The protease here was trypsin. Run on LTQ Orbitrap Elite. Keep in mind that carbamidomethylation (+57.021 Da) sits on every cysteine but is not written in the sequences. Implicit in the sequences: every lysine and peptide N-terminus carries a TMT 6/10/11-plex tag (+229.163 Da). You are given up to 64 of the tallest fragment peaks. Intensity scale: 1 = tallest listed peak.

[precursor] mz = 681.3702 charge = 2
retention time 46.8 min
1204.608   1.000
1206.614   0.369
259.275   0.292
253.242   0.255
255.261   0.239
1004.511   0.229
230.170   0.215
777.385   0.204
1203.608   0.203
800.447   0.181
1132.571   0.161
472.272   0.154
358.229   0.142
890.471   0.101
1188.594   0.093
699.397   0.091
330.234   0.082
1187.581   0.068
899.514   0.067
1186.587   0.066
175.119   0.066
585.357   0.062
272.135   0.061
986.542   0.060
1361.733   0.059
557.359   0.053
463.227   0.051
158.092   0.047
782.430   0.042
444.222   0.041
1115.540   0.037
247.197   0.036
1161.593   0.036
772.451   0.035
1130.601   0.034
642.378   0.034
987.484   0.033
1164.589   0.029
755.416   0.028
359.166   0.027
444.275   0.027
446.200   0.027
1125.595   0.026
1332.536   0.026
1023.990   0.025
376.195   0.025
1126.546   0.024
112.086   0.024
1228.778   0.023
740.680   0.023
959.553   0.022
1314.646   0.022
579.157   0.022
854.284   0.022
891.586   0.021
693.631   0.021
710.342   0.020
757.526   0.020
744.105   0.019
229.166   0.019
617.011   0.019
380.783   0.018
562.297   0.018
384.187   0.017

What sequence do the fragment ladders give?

The precursor's neutral mass is 1360.726 Da, given m/z 681.3702 and charge 2+.

The y-ion series, read from the C-terminus, with a start of 19.018 (water plus a proton):
y1 175.119: +156.101 = R
y? 376.195: +201.076 = tentatively N + S, order unknown
y? 463.227: +87.032 = S
y? 562.297: +99.070 = V
y? 777.385: +215.088 = tentatively N + T, or Q + S, order unknown
y? 890.471: +113.086 = L/I
y? 1004.511: +114.040 = N
Remaining mass between the last y ion and MH+: 357.22 = Q with the terminal +229.16

For the b series, read from the N-terminus and start from a proton (1.007):
b1 358.229: +357.222 = Q with the terminal +229.16
b2 472.272: +114.043 = N
b3 585.357: +113.085 = L/I
b4 642.378: +57.021 = G
b5 699.397: +57.019 = G
b6 800.447: +101.050 = T
b7 899.514: +99.067 = V
b8 986.542: +87.028 = S
b10 1130.601: +144.059 = tentatively G + S, order unknown
Last b -> MH+ - H2O (whole peptide): 213.12 = tentatively G + R, or N + V, order unknown

Joining the ladders at b 1130.601 and y 175.119: 57.02 = G

From these steps alone: QNLGGTVS{144.059}GR. Any L could be I.

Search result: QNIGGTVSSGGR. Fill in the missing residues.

SG accounts for the 144.059 gap (calc. 144.053).
Peptide mass: 1360.726 Da (calculated).

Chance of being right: 99%
Peak assignments: y11 1004.511 | tag ion 230.170 | y9 777.385 | b6 800.447 | b2 472.272 | b1 358.229 | y10 890.471 | b5 699.397 | a1 330.234 | b7 899.514 | y1 175.119 | b3 585.357 | y3-NH3 272.135 | b8 986.542 | precursor 1361.733 | a3 557.359 | y5 463.227 | y1-NH3 158.092 | b6-H2O 782.430 | a6 772.451 | b10 1130.601 | b4 642.378 | y11-NH3 987.484 | y4-NH3 359.166 | a2 444.275 | y5-NH3 446.200 | y4 376.195 | Imm-R-NH3 112.086 | y6 562.297